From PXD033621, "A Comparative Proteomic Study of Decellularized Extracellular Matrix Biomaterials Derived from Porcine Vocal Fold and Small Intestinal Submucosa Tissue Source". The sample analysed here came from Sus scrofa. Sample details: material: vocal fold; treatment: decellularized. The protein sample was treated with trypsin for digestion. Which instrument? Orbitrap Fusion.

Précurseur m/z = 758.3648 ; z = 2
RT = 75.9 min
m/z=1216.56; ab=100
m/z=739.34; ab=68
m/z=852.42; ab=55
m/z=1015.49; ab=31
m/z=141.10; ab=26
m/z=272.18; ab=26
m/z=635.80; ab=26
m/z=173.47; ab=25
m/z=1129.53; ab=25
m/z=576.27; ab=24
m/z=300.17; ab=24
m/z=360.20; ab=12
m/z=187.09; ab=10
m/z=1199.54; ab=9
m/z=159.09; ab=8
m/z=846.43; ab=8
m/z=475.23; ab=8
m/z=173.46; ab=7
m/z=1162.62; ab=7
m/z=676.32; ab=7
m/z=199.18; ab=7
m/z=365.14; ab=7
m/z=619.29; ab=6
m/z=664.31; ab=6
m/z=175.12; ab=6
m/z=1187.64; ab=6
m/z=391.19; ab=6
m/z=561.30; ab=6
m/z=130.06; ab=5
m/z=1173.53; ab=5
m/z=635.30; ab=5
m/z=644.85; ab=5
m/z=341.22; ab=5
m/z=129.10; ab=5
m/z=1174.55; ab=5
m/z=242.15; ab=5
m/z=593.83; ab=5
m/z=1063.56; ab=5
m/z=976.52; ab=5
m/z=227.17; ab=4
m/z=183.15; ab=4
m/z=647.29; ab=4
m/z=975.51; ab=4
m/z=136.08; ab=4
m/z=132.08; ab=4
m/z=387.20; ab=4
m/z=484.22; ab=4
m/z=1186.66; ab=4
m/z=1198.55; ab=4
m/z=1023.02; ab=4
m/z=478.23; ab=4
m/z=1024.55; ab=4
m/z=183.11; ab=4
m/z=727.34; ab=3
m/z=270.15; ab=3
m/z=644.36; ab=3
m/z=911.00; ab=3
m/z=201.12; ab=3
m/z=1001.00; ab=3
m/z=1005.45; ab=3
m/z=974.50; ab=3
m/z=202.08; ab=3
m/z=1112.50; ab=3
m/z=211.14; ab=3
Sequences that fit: {"LWSNYLYTDNAR": "near certain"}
Formula: C69H98N18O21
Mass error: -0.2 ppm
Share of listed intensity explained: 63%
Backbone bonds with an ion: 9 of 11
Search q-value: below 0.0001
Peak labels: 136.08 = imm Y | 159.09 = imm W | 175.12 = y1 | 202.08 = int(SN) | 272.18 = a2 | 300.17 = b2 | 360.20 = y3 | 365.14 = int(SNY) | 387.20 = b3 | 391.19 = int(NYL) | 475.23 = y4 | 478.23 = int(SNYL) | 484.22 = b4-NH3 | 576.27 = y5 | 647.29 = b5-NH3 | 664.31 = b5 | 739.34 = y6 | 852.42 = y7 | 1015.49 = y8 | 1112.50 = y9-NH3 | 1129.53 = y9 | 1198.55 = y10-H2O | 1199.54 = y10-NH3 | 1216.56 = y10